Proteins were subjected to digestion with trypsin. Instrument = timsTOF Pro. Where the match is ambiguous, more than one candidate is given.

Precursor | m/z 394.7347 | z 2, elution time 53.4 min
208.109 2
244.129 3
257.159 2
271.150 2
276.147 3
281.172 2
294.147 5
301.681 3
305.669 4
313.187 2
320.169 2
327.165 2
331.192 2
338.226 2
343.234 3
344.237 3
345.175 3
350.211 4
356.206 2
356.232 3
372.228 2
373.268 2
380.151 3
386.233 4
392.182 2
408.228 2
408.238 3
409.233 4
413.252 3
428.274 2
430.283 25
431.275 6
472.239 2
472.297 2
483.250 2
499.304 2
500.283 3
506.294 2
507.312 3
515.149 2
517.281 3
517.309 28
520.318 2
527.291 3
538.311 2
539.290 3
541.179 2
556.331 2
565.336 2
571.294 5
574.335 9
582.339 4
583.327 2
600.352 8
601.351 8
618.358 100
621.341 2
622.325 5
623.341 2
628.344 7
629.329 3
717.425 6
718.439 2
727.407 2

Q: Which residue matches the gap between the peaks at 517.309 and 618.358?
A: The gap amounts to 101.049; the matching residue is threonine (T) at residue mass 101.048.

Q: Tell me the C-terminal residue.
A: Arginine, i.e. R.

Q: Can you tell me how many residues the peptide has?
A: Its length is 8 residues.

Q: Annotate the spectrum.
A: 244.129 (internal SGV), 257.159 (y2-NH3), 345.175 (internal VTSG), 350.211 (y7-H2O++), 356.232 (y3-NH3), 413.252 (y4-NH3), 430.283 (y4), 499.304 (y5-H2O), 500.283 (y5-NH3), 517.309 (y5), 600.352 (y6-H2O), 618.358 (y6), 717.425 (y7)

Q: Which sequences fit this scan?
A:
  AVTSGVVR	0.99

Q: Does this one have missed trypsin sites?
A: Count: 0.